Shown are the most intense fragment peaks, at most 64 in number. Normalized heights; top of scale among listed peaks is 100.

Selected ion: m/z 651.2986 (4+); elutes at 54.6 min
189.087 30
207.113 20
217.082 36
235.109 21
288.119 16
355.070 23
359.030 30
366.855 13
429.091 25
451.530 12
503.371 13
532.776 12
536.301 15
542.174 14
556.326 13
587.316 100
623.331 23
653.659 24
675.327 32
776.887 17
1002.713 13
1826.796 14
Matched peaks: y11++ 536.301 | y13++ +SS 623.331 | y16++ +GSY 776.887 | b2 +SE 217.082 | b3 +A 288.119 | a2 189.087
Proposed peptide: SEAYEPPM[Oxidation]EGSYSSGSGSPARPSKK, about even, 60%
Observed mass: 2601.165 Da

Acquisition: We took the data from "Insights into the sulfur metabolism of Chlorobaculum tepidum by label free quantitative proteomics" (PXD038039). Biological source: Chlorobaculum tepidum TLS. Sample details: material: whole cell lysate; time: 40 hours post incubation. Proteins were proteolysed with trypsin. Ion dissociation was performed by HCD.